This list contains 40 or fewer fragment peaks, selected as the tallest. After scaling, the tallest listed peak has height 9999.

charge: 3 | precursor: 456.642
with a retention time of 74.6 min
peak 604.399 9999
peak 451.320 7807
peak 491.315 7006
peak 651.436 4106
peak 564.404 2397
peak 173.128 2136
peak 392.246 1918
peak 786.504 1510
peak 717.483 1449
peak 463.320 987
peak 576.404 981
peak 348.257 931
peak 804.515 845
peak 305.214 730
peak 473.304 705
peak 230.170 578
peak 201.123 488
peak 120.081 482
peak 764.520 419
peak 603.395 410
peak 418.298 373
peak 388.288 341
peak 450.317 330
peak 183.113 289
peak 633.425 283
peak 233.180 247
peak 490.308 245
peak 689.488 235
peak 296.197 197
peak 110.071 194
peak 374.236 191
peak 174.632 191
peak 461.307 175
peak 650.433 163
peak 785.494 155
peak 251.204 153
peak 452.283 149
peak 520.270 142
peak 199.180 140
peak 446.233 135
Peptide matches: {"[+304.2071]-SVLISLK[+304.2071]": "65%", "[+304.2071]-SVIISIK[+304.2071]": "35%"}
Mass alone cannot separate the I and L versions.
Neutral mass: 1366.904 Da
Fragment ions (first sequence): y1 = 451.320; y2 = 564.404; y3 = 651.436; y4 = 764.520; b1 = 392.246; b2 = 491.315; b3 = 604.399; b4 = 717.483; b5 = 804.515; y3-H2O = 633.425; b2-H2O = 473.304; b5-H2O = 786.504; a2 = 463.320; a3 = 576.404; a4 = 689.488; internal IS-CO = 173.128; internal IS-H2O = 183.113; internal IS = 201.123; cleaved tag = 305.214

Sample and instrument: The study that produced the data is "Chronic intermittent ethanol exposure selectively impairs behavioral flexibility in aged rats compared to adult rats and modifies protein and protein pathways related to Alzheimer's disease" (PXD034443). organism=Rattus norvegicus. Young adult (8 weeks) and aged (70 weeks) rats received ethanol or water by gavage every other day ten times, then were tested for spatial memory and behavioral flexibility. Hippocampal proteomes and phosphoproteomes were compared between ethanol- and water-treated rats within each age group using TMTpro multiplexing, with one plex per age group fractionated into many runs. Proteins were proteolysed with trypsin. Measured on Q Exactive HF.